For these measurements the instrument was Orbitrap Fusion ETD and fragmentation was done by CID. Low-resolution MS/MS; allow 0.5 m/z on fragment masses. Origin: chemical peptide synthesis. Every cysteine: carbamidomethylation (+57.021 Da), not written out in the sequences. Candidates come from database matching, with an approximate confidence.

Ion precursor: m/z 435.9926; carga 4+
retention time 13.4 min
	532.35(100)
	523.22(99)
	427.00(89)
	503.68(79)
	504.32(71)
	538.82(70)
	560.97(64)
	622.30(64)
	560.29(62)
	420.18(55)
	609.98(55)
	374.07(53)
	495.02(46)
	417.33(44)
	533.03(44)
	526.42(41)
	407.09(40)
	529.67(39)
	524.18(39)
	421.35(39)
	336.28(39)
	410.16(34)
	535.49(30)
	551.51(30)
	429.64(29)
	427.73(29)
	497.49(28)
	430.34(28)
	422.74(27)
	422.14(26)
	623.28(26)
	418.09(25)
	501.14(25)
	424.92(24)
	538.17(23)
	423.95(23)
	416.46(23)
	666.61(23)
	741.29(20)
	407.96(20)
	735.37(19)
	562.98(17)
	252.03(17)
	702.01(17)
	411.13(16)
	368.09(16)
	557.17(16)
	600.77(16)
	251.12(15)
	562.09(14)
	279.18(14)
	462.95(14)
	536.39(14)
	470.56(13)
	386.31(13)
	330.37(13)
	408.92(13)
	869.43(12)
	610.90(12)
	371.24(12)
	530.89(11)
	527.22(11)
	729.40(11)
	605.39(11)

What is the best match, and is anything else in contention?
1. HNSALVIHKAIHSGEK (prob. 99%)

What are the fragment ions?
{"y4": 420.18, "y5": 557.17, "y7": 741.29, "y8": 869.43, "y9²⁺": 503.68, "y10²⁺": 560.29, "y10³⁺": 374.07, "y11²⁺": 609.98, "y11³⁺": 407.09, "y12²⁺": 666.61, "y13²⁺": 702.01, "y15³⁺": 535.49, "b2": 252.03, "b4": 410.16, "b5": 523.22, "b6": 622.30, "b7": 735.37, "b9²⁺": 501.14, "b5 13C": 524.18, "b6 13C": 623.28}